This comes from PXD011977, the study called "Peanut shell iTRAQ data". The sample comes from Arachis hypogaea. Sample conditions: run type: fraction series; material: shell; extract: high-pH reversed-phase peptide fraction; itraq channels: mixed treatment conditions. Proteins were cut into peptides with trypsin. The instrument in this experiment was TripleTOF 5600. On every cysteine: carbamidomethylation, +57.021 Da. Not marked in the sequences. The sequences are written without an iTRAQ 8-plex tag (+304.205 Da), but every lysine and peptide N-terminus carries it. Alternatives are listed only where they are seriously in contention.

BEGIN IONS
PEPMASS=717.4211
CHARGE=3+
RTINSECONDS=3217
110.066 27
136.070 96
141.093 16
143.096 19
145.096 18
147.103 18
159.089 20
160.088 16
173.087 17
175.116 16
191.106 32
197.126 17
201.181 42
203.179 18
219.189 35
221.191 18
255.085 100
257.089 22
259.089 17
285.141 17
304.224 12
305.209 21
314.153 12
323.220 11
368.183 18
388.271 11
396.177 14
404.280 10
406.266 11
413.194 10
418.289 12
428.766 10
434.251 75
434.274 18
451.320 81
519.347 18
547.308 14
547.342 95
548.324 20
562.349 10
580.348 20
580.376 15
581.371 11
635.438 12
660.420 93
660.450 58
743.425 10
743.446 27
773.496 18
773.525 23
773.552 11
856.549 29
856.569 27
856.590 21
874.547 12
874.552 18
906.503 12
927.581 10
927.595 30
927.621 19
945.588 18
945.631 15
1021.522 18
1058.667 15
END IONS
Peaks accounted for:
ion	m/z
y1	451.320
y3	743.425
y4	906.503
y5	1021.522
b1	434.251
b2	547.342
b3	660.420
b4	773.496
b5	874.552
b6	945.588
b7	1058.667
y2-H2O	562.349
b5-H2O	856.549
b6-H2O	927.581
a1	406.266
a2	519.347
whole tag	305.209
Suggested sequence: EIILTALADYYEK (confidence 0.99)
Mods: only the fixed ones; Elemental formula: C86[13C]14H160N20[15N]2O29; Share of listed intensity explained: 34%; Cleavages seen: 11 of 12